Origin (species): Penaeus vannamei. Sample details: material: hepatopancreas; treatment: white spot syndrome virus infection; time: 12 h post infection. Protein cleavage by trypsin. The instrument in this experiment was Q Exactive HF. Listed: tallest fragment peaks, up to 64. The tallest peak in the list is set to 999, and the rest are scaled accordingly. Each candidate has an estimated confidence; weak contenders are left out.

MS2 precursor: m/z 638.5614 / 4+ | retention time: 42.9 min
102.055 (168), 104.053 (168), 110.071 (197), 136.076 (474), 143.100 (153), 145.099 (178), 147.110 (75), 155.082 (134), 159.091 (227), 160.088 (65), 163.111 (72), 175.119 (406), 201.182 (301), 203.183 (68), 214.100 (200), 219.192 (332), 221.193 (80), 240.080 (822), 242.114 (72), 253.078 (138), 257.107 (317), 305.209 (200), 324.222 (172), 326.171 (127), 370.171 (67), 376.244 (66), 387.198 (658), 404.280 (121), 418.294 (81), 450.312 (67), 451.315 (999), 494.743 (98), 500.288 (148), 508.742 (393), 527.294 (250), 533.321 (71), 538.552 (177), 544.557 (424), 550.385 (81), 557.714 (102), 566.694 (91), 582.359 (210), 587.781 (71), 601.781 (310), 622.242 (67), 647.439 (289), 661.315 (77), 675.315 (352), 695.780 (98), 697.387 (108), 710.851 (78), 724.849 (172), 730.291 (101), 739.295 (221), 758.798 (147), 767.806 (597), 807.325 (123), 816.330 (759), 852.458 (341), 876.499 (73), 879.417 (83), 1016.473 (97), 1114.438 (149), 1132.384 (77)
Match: (+304.21)-VEC(+57.02)AN(+0.98)HWFVYNEDMK(+304.21)
Est. probability: 98%
Chemical formula: C100[13C]14H167N27[15N]2O33S2 | Monoisotopic mass: 2550.2133 Da | Error: +1.3 ppm | Intensity explained: 30% | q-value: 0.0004 | Organism: Penaeus vannamei
Peak identities: y1+ (451.315), y2+ (582.359), y3+ (697.387), b1+ (404.280), b2+ (533.321), b5+ (879.417), b6+ (1016.473), b6++ (508.742), b7++ (601.781), b8++ (675.315), b9++ (724.849), Imm-E (102.055), Imm-M (104.053), Imm-H (110.071), Imm-Y (136.076), Imm-W (159.091)